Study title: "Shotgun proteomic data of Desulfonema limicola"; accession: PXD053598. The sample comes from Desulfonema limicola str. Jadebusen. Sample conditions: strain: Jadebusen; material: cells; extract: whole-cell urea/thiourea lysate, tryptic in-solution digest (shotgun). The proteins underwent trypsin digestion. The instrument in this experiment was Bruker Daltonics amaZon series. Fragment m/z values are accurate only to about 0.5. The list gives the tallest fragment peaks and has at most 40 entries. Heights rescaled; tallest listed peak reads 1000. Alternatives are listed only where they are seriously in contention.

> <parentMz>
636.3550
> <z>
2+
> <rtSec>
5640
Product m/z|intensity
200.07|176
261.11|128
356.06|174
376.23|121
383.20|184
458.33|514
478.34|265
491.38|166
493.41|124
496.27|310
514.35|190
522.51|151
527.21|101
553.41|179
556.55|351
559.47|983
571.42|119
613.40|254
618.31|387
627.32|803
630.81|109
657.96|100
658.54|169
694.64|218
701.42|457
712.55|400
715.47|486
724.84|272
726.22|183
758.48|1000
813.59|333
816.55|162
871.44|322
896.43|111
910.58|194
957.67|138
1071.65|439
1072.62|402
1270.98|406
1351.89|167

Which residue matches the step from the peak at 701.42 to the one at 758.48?
The residue mass of glycine (G) is 57.02, which matches the gap of 57.06.

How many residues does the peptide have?
A total of 12 residues.

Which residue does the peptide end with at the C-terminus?
K, lysine.

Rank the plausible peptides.
TVSLLGPDIDNK
Chance of being right: 99%
Not ruled out: none found

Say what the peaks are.
y2 at 261.11, y3 at 376.23, b4-H2O at 383.20, b5 at 514.35, b6-H2O at 553.41, b6 at 571.42, precursor-H2O^2 at 627.32, y6 at 701.42, y7 at 758.48, y8 at 871.44, b9 at 896.43, y10 at 1071.65

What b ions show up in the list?
b5, b6 and b9.

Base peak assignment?
m/z 758.48 represents y7, namely the last 7 residues (GPDIDNK), charge 1+.

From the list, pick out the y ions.
y2, y3, y6, y7, y8 and y10.